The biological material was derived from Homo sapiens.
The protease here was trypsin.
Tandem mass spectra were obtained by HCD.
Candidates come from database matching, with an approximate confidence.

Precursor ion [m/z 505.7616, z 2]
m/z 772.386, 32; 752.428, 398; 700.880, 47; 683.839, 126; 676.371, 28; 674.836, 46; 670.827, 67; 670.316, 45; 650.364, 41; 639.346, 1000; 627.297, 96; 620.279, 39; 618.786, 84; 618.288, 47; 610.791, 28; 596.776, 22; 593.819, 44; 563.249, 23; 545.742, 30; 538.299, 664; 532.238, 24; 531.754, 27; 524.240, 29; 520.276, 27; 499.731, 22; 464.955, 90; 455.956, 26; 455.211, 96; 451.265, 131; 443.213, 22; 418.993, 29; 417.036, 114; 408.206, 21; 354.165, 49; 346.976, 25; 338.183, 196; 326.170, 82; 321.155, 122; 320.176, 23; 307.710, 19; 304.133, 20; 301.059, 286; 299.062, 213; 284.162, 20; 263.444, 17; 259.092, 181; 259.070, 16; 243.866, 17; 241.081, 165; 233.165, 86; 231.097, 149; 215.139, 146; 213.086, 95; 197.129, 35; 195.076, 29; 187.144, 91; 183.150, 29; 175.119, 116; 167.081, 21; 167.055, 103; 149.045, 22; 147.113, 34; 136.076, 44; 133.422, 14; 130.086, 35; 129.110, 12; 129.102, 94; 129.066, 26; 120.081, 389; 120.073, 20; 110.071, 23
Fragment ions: y1 175.119, y2 338.183, y3 451.265, y4 538.299, y5 639.346, y5++ 320.176, y6 752.428, b2 259.092, y2-NH3 321.155, b2-H2O 241.081, b3-H2O 354.165, b4-H2O 455.211, a2 231.097, int. IT-CO 187.144, int. IT-H2O 197.129, int. IT 215.139, Y immonium 136.076
Rank 1: EEITSIYR, 99%
Mods: none
Molecular formula: C44H71N11O16
Monoisotopic mass: 1009.5080 Da
Protein match: GPI inositol-deacylase (PGAP1, Q75T13)
Protein positions: 518-525
Order not fixed by the main ion series: none